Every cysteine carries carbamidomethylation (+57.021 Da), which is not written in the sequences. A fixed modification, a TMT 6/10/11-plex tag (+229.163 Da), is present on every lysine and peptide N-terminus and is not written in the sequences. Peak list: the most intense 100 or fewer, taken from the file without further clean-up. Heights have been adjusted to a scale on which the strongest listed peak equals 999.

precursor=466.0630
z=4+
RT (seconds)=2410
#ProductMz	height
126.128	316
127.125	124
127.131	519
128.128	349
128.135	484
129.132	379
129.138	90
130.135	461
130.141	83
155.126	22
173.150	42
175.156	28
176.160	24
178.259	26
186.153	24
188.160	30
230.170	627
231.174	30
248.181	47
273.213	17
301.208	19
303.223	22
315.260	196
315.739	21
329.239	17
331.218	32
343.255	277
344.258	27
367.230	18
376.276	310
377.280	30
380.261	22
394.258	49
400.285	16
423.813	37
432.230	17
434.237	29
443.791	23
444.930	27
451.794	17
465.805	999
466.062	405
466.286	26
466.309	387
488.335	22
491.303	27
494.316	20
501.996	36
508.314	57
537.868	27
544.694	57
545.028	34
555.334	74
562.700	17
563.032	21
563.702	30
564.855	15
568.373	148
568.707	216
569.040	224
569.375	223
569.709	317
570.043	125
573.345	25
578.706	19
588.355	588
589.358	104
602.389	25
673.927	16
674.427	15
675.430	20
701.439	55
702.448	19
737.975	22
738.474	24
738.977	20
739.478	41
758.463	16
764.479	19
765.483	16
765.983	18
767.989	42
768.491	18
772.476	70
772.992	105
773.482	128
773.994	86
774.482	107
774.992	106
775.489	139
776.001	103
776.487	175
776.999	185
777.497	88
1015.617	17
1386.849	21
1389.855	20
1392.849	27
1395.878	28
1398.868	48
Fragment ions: 126.13 = tag reporter | 127.13 = tag reporter | 127.13 = tag reporter | 128.13 = tag reporter | 128.14 = tag reporter | 129.13 = tag reporter | 129.14 = tag reporter | 130.14 = tag reporter | 130.14 = tag reporter | 230.17 = tag ion | 231.17 = tag ion M+1 | 273.21 = a1 | 301.21 = b1 | 376.28 = y1 | 377.28 = y1 M+1 | 394.26 = b3++ | 423.81 = y3++ | 443.79 = b4++ | 466.06 = p++++ | 466.31 = p++++ M+1 | 488.34 = y4++ | 508.31 = b5++ | 537.87 = y5++ | 564.86 = b6++ | 602.39 = y6++ | 1015.62 = b5
ID: AKEVELKK (fairly high)
PTMs: only the fixed ones | Molecular formula: C74[13C]16H157N15[15N]4O21 | Precursor mass error: +0.5 ppm | Intensity explained: 45% | Order not shown by the fragments: none

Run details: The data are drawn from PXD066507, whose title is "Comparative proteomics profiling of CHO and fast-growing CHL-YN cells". Species sampled: Cricetulus griseus. Sample conditions: tmt channels: CHO-K1-IgG cells, CHL-YN-IgG cells, lung tissue (triplicates); fraction: 12. Protease used: trypsin. Precursors were fragmented using HCD; instrument: Orbitrap Fusion Lumos.